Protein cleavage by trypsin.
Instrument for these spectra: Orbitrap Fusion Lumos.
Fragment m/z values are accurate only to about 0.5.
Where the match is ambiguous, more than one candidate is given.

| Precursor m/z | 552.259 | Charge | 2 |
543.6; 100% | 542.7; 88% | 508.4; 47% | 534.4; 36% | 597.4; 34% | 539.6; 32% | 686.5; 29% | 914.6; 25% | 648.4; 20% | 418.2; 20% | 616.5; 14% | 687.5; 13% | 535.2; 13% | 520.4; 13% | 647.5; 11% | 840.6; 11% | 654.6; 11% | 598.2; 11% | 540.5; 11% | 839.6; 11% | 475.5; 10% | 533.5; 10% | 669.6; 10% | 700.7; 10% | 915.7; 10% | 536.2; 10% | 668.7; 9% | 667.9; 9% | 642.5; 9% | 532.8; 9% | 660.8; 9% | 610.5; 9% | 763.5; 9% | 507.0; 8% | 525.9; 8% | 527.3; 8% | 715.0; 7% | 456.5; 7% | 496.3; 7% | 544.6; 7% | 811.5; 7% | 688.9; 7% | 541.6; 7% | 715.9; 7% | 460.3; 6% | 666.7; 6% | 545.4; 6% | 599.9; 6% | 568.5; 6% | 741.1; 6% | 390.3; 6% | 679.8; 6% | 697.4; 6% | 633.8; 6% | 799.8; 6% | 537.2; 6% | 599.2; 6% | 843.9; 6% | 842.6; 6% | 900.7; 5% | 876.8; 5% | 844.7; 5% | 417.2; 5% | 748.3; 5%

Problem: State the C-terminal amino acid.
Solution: Lysine (K).

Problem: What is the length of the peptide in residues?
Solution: It has 9 residues.

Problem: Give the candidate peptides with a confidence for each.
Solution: (+42.01)-M(+15.99)DIFTYAGK, probability 99%

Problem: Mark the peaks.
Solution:
* 390.3 = a3
* 418.2 = b3
* 539.6 = y5
* 540.5 = y5 isotope
* 543.6 = precursor-H2O²⁺
* 648.4 = b5-H2O
* 686.5 = y6
* 687.5 = y6 isotope
* 811.5 = b6-H2O
* 914.6 = y8
* 915.7 = y8 isotope

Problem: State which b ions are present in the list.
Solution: b3.

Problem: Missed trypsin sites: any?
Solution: No missed cleavages.